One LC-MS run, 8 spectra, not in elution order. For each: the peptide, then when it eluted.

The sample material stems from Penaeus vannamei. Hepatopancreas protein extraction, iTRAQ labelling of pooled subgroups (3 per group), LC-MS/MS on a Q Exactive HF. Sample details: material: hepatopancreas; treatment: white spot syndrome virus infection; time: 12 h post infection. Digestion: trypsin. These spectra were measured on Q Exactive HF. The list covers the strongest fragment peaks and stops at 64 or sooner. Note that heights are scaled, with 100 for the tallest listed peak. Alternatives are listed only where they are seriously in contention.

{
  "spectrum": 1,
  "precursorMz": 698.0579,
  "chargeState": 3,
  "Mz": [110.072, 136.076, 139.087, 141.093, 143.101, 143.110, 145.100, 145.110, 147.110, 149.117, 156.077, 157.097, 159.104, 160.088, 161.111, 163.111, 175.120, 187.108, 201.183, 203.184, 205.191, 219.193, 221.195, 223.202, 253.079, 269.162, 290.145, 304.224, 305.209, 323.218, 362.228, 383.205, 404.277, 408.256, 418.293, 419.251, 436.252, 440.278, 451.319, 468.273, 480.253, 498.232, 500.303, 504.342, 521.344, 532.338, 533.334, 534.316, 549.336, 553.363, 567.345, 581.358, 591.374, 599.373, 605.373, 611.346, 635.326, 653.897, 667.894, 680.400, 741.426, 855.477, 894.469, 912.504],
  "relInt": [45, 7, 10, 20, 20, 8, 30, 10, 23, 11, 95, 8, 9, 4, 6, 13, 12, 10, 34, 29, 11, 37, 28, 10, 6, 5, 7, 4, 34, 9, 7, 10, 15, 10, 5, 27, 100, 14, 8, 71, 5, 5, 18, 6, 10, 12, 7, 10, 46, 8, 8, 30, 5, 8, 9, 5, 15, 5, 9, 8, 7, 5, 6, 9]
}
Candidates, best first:
1) [iTRAQ8plex]-GGTDK[iTRAQ8plex]PGIFIDGGIH (0.99)
Identified fragments:
156.08  y1
110.07  immonium H
305.21  cleaved tag
419.25  b2
635.33  b4
534.32  b5(2+)
383.21  y4
912.50  b13(2+)
667.89  b8(2+)
362.23  b1
741.43  b9(2+)
611.35  b7(2+)
855.48  b11(2+)
269.16  y2
498.23  y5
Eluted at 38.3 min

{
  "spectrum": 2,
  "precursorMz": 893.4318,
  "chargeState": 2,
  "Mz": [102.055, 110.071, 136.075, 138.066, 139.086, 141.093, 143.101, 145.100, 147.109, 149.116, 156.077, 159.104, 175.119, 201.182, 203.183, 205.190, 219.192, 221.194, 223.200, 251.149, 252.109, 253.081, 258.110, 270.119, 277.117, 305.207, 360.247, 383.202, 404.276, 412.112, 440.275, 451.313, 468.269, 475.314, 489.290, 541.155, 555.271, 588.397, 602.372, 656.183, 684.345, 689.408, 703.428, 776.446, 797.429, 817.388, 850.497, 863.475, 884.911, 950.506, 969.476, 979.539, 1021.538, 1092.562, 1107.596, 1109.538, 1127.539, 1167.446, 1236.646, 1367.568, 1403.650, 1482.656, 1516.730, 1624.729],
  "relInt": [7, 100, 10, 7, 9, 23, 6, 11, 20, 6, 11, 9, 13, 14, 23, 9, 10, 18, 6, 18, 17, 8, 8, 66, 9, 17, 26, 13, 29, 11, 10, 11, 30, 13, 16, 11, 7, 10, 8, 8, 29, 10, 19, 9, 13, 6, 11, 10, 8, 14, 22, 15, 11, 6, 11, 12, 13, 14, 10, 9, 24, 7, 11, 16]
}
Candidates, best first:
1) [iTRAQ8plex]-YTDLGDGTFELHN (0.99)
Identified fragments:
110.07  immonium H
270.12  y2
468.27  b1
684.35  b3
1403.65  b10
969.48  b6
252.11  y2-18
797.43  b4
383.20  y3
1127.54  b8
1109.54  b8-18
1516.73  b11
136.08  immonium Y
440.28  a1
884.91  p-17(2+)
102.06  immonium E
817.39  y7
Eluted at 43.0 min

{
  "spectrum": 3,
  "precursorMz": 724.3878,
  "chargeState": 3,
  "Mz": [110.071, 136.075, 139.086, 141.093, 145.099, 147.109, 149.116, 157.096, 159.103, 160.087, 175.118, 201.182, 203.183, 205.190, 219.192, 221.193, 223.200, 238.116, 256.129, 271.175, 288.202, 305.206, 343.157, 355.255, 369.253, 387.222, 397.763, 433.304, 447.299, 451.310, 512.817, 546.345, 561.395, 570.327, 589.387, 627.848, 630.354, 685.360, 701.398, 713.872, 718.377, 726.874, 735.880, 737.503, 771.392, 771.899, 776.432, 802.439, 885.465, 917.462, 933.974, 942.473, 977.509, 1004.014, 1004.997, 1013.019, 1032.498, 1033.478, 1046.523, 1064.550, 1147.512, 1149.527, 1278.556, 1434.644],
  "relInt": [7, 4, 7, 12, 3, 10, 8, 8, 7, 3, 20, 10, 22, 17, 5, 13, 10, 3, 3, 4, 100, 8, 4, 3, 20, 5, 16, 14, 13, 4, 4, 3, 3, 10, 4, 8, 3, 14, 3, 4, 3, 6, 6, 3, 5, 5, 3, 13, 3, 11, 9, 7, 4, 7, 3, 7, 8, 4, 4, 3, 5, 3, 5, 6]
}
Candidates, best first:
1) [iTRAQ8plex]-K[iTRAQ8plex]GVMDDDTALNDIR (0.99)
Identified fragments:
288.20  y2
369.25  b1(2+)
175.12  y1
397.76  b2(2+)
685.36  b7(2+)
447.30  b3(2+)
802.44  y7
917.46  y8
570.33  b5(2+)
933.97  b12-17(2+)
1032.50  y9
627.85  b6(2+)
157.10  internal GV
942.47  b12(2+)
1434.64  y13
735.88  b8(2+)
726.87  b8-18(2+)
771.90  b9(2+) M+1
1147.51  y10
1278.56  y11
771.39  b9(2+)
343.16  internal LND
271.18  y2-17
512.82  b4(2+)
701.40  y6
737.50  b1
718.38  p-18(3+)
630.35  y5
Eluted at 35.9 min

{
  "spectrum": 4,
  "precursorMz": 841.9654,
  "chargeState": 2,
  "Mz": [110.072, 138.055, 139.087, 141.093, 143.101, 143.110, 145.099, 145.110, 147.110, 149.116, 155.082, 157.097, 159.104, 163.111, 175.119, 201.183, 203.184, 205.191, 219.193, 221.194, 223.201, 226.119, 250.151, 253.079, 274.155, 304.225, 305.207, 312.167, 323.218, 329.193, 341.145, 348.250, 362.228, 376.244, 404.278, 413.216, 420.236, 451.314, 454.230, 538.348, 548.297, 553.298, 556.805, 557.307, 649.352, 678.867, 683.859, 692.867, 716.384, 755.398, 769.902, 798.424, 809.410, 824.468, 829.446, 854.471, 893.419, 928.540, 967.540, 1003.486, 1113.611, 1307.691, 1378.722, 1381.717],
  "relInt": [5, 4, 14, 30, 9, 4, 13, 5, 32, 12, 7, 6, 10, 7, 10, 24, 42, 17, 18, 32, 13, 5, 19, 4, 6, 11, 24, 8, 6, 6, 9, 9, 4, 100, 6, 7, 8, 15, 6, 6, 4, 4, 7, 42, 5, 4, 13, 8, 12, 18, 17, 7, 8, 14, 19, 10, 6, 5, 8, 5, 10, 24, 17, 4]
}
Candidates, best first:
1) [iTRAQ8plex]-APQDIVGC[Carbamidomethyl]SK[iTRAQ8plex] (0.99)
Identified fragments:
376.24  b1
1307.69  y9
755.40  y4
451.31  y1
716.38  b4
854.47  y5
341.15  internal PQD
348.25  a1
967.54  y6
454.23  internal PQDI
538.35  y2
928.54  b6
553.30  internal PQDIV
Eluted at 28.6 min

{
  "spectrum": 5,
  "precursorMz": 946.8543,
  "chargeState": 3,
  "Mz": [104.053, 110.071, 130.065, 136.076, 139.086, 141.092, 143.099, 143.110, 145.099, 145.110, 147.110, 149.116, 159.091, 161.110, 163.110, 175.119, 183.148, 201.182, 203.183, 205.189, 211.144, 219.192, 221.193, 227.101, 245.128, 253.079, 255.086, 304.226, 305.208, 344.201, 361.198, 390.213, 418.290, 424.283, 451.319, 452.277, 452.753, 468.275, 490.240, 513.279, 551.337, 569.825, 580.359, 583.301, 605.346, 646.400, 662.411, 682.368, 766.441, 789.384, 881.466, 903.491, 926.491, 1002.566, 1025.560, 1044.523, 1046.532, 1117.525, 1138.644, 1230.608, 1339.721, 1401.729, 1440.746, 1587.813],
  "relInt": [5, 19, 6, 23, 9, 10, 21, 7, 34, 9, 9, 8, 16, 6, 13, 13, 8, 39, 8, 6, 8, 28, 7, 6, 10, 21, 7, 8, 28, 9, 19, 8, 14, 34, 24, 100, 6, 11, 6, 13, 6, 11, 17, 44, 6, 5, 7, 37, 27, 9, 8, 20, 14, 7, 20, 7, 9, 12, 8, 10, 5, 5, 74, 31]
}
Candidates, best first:
1) [iTRAQ8plex]-YDVPFVLAEVNADVVHWQ[Deamidated]K[iTRAQ8plex] (0.99)
Identified fragments:
583.30  b2
682.37  b3
766.44  y3
451.32  y1
136.08  immonium Y
1025.56  b6
903.49  y4
110.07  immonium H
580.36  y2
159.09  immonium W
926.49  b5
468.28  b1
1138.64  b7
1002.57  y5
1401.73  y9
Eluted at 56.0 min

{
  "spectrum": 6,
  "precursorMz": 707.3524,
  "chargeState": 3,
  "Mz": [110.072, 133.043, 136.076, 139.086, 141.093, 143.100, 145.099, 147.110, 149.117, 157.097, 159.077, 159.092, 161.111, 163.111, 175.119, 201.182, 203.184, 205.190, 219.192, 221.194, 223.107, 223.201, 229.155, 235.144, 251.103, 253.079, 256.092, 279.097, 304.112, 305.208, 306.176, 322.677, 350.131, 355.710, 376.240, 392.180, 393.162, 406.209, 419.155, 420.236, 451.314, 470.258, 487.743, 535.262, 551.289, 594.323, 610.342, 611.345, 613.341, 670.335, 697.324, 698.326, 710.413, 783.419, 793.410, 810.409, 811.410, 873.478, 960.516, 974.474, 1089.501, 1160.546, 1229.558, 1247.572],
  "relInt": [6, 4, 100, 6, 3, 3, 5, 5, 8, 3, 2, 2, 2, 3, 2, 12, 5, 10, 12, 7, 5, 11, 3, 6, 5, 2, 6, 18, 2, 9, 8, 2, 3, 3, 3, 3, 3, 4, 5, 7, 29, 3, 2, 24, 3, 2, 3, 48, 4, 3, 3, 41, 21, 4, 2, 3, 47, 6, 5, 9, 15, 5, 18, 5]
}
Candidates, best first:
1) [iTRAQ8plex]-DN[Deamidated]YIYDASYVC[Carbamidomethyl]K[iTRAQ8plex] (0.99)
Identified fragments:
136.08  immonium Y
611.35  y2
811.41  b4
698.33  b3
451.31  y1
535.26  b2
710.41  y3
1229.56  b8-18
279.10  internal N[Deamidated]Y
1089.50  b6
305.21  cleaved tag
974.47  b5
306.18  y2(2+)
420.24  b1
873.48  y4
223.11  internal SY-28
251.10  internal SY
960.52  y5
1247.57  b8
1160.55  b7
783.42  a4
133.04  immonium C(cam)
392.18  internal N[Deamidated]YI
670.34  a3
350.13  internal YDA
355.71  y3(2+)
159.08  internal AS
594.32  y2-17
Eluted at 39.9 min

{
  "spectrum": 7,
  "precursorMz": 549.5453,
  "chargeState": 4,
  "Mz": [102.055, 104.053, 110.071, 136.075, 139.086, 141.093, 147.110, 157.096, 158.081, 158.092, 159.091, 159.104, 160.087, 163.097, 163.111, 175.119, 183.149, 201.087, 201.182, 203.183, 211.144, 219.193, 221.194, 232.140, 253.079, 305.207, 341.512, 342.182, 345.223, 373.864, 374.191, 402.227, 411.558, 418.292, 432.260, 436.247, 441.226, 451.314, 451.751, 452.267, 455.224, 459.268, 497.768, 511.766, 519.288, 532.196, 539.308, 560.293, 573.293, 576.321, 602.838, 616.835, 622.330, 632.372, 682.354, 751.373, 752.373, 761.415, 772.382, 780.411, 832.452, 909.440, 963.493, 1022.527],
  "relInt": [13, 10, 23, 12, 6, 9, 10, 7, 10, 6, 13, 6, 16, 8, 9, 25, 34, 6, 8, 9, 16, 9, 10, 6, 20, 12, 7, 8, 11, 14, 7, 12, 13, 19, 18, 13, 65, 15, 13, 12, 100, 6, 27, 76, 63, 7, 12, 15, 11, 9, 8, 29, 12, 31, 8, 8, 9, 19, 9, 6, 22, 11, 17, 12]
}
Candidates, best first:
1) [iTRAQ8plex]-SHEGGHLPIMAEISSGLR (0.99)
Identified fragments:
455.22  b6(2+)
511.77  b7(2+)
519.29  y5
183.15  internal LP-28
632.37  y6
616.84  b9(2+)
175.12  y1
110.07  immonium H
832.45  y8
761.42  y7
432.26  y4
963.49  y9
211.14  internal LP
560.29  b8(2+)
373.86  b8(3+)
102.06  immonium E
411.56  b9(3+)
1022.53  b7
909.44  b6
345.22  y3
104.05  immonium M
772.38  b5
682.35  b10(2+)
342.18  internal PIM
341.51  b7(3+)
201.09  internal AE
158.09  y1-17
Eluted at 43.3 min

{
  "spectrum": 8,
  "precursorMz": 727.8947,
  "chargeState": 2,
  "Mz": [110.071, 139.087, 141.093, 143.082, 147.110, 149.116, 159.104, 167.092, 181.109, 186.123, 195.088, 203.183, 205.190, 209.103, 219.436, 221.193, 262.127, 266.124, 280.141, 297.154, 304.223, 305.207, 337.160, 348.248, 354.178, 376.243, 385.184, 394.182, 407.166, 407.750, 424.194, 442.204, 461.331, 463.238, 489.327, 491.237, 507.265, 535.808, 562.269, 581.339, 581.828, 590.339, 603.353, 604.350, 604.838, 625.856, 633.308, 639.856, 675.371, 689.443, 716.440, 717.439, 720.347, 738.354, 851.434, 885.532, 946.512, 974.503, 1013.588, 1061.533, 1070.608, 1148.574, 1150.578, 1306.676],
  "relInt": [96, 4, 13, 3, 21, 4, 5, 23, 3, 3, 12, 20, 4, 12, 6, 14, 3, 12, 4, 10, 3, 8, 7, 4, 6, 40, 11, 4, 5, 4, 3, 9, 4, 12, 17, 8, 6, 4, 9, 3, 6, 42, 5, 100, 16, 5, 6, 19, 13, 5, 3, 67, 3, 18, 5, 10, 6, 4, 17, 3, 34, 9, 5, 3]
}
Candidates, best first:
1) [iTRAQ8plex]-AIDIPAQGHAAS (0.99)
Identified fragments:
604.35  b3
110.07  immonium H
717.44  b4
376.24  b1
1070.61  b8
167.09  internal GH-28
639.86  b10(2+)
738.35  y8
1013.59  b7
489.33  b2
675.37  b11(2+)
195.09  internal GH
266.12  internal GHA
209.10  internal HA
385.18  y4
297.15  internal PAQ
885.53  b6
442.20  y5
562.27  internal PAQGHA
491.24  internal PAQGH
337.16  internal GHAA
354.18  internal PAQG
689.44  a4
851.43  y9
280.14  internal HAA
461.33  a2
348.25  a1
394.18  internal AQGH
720.35  y8-18
181.11  internal HA-28
1061.53  y11-18
143.08  internal AA
424.19  y5-18
Eluted at 30.0 min